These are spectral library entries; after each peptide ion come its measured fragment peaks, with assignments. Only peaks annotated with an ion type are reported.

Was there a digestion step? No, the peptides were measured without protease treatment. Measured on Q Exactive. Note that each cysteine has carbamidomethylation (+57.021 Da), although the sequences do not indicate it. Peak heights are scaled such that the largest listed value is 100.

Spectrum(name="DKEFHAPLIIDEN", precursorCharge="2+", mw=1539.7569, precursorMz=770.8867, mz=[183.1494,211.1441,229.1183,244.0931,262.1039,324.2289,359.1199,377.1310,469.7405,526.2819,629.3066,640.3406,657.3002,728.3381,813.4351,938.4716,1023.5667,1034.5314,1051.5565,1164.6414,1279.6687,1408.7010], intensity=[10,15,8,46,12,9,8,8,26,29,9,13,27,92,12,41,29,11,100,38,16,13], label=["internal PL-CO","internal PL","internal ID","y2-H2O","y2","internal PLI","y3-H2O","y3","b8(2+)","b9(2+)","a5","b11(2+)","b5","b6","y7","b8","a9","b9-NH3","b9","b10","b11","b12"])
Estimated probability: 0.99

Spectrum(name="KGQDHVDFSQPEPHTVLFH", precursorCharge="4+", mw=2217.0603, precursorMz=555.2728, mz=[156.0770,199.1080,201.1234,226.1189,227.1028,235.1077,235.1191,253.0928,263.1031,275.1248,283.6377,303.1450,314.2072,377.2056,382.1724,390.6850,416.2293,425.7325,464.2198,498.7307,507.7367,515.2991,538.7791,562.7586,566.2702,571.7657,594.2975,598.3361,616.3463,665.3351,695.3862,780.3663,850.4587,927.4356,1076.5547], intensity=[100,24,13,6,29,23,48,6,16,17,12,30,6,13,13,22,13,24,7,7,15,12,16,7,41,7,7,7,30,16,38,6,40,6,23], label=["y1","internal PE-CO","internal TV","internal QP","internal PE","internal FS","internal PH","internal DH","internal DF","b5-NH3(2+)","b5(2+)","y2","internal TVL","y6(2+)","b7-NH3(2+)","b7(2+)","y3","y7(2+)","b8(2+)","b9-H2O(2+)","b9(2+)","y4","y9(2+)","b10-H2O(2+)","b5","b10(2+)","y10-NH3(2+)","y5-H2O","y5","b6","internal PHTVLF","b7","y7","b8","y9"])
Estimated probability: 0.99